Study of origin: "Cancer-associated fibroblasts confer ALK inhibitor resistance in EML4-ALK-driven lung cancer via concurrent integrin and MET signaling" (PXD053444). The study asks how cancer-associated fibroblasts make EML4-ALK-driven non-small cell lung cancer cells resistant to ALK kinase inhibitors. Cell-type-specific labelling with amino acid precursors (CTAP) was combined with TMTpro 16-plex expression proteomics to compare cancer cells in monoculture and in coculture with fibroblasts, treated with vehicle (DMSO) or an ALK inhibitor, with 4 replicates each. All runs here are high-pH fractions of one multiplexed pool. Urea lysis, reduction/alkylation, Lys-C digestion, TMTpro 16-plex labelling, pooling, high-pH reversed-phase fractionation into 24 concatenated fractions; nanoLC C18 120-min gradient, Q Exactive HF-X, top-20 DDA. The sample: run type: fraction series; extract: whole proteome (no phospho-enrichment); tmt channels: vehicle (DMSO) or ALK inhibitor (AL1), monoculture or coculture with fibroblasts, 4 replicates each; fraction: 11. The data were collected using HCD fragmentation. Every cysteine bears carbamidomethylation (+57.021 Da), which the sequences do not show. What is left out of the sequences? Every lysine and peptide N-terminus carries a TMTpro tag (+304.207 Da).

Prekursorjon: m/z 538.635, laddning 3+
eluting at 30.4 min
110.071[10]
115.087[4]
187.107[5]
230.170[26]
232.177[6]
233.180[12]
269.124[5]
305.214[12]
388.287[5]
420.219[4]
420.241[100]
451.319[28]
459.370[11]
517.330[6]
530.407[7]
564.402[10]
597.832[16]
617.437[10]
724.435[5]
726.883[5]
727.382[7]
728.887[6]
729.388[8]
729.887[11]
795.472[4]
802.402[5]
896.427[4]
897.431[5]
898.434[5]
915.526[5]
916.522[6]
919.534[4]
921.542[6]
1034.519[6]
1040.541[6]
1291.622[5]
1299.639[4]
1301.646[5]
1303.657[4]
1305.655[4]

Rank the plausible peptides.
  DQRDACIK (confident)

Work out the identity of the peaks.
whole tag: 305.21
b1: 420.24
y1: 451.32
y2: 564.40
y7++: 597.83
y3: 724.44
y4: 795.47
b4-NH3: 802.40

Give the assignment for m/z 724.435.
The signal at m/z 724.435 corresponds to y3, namely the last 3 residues (CIK), charge 1+.

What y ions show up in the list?
y1, y2, y3, y4 and y7.

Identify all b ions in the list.
b1.